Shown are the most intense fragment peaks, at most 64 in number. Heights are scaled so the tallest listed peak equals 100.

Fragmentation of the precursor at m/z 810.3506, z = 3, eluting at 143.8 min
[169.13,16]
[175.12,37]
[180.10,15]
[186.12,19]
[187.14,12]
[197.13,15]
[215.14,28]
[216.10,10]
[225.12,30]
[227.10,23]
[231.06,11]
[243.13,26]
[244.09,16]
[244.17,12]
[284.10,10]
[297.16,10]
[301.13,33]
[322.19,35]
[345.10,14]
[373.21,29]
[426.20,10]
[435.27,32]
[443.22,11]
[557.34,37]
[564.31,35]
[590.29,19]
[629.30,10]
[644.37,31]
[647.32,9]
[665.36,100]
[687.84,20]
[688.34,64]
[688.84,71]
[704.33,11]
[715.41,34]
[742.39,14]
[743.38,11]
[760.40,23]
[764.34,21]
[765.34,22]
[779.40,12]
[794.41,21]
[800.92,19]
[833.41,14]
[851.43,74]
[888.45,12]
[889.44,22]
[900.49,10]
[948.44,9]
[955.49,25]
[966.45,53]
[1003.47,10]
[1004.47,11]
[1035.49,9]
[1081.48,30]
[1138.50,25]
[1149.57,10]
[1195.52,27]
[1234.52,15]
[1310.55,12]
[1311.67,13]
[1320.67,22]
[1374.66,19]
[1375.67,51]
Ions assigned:
y1: 175.12
b2: 186.12
internal-LE-28: 215.14
internal-LE-18: 225.12
internal-DD: 231.06
internal-LE: 243.13
b3-18: 297.16
y2: 322.19
internal-DDGG: 345.10
b4-17: 426.20
y3: 435.27
b4: 443.22
y4: 564.31
b5: 590.29
b6-18: 629.30
b6: 647.32
y5: 665.36
b7-18: 742.39
b7-17: 743.38
b7: 760.40
y6: 794.41
y7-18: 833.41
y7: 851.43
b8: 889.44
y8-18: 948.44
y8: 966.45
b9: 1004.47
y9: 1081.48
y10: 1138.50
y11: 1195.52
b11: 1234.52
y12: 1310.55
Matches:
1) GKEQFGLEDDDGGDDGETELFR - confident
Modified residues: none
Molecular formula: C101H149N27O43
Share of listed intensity explained: 53%
Bonds covered: 19 of 21
Protein: Carboxypeptidase D (svr, P42787)
Organism: Drosophila melanogaster

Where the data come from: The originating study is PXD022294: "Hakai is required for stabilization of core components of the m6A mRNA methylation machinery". The origin of the sample is Drosophila melanogaster. Sample details: strain: S2R+; material: cells; genotype: control knockdown (lacZ dsRNA). Digestion: trypsin. Acquisition details: instrument Q Exactive Plus, fragmentation HCD.